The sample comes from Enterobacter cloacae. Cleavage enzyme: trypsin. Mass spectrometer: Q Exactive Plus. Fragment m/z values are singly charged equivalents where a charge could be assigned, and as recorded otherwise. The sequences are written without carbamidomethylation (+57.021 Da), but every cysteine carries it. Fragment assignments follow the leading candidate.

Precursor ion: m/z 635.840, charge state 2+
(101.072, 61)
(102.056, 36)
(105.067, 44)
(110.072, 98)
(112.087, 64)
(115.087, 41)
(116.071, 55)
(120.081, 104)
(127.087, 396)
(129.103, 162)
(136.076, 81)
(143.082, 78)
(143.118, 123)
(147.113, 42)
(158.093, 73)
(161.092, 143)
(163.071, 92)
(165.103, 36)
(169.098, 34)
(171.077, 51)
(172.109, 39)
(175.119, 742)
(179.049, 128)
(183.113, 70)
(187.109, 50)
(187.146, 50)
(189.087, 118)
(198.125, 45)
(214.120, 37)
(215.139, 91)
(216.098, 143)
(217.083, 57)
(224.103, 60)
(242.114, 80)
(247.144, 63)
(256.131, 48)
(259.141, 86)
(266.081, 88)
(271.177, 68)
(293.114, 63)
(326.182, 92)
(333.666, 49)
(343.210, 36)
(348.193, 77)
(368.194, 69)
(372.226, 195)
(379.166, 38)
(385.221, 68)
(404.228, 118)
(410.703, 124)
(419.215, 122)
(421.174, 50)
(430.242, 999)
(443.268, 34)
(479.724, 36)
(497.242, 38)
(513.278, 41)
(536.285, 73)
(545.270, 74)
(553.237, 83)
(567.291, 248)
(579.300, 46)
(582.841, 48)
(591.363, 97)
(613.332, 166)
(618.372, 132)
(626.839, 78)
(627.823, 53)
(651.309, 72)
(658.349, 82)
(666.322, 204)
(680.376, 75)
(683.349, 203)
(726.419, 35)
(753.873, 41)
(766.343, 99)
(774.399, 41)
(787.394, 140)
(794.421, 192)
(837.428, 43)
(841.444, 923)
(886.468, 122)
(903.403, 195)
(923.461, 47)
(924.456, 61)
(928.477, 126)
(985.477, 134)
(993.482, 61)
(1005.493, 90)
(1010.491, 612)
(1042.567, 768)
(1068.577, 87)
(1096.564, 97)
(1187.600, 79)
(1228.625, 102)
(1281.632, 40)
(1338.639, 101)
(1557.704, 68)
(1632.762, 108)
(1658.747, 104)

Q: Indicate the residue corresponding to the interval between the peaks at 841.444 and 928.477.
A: Delta = 87.033; match: serine (S) (residue mass 87.032).

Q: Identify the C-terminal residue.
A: R, that is, arginine.

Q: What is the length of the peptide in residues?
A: It has 11 residues.

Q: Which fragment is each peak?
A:
430.242  y(4)
841.444  b(7)
1042.567  y(9)
175.119  y(1)
613.332  b(5)
787.394  y(7)
928.477  b(8)
886.468  y(8)
1096.564  b(10)
326.182  y(3)-NH3
1068.577  a(10)
658.349  y(6)
626.839  p-H2O 2+
545.270  y(5)
158.093  y(1)-NH3
368.194  b(3)-NH3
385.221  b(3)
112.087  R-NH3 immonium
256.131  SPA internal
579.300  y(10) 2+
513.278  y(9)-NH3 2+
343.210  y(3)
102.056  E immonium
726.419  b(6)

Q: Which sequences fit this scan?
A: IDRVEIDSPAR, 99%

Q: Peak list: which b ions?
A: b3, b5, b6, b7, b8 and b10.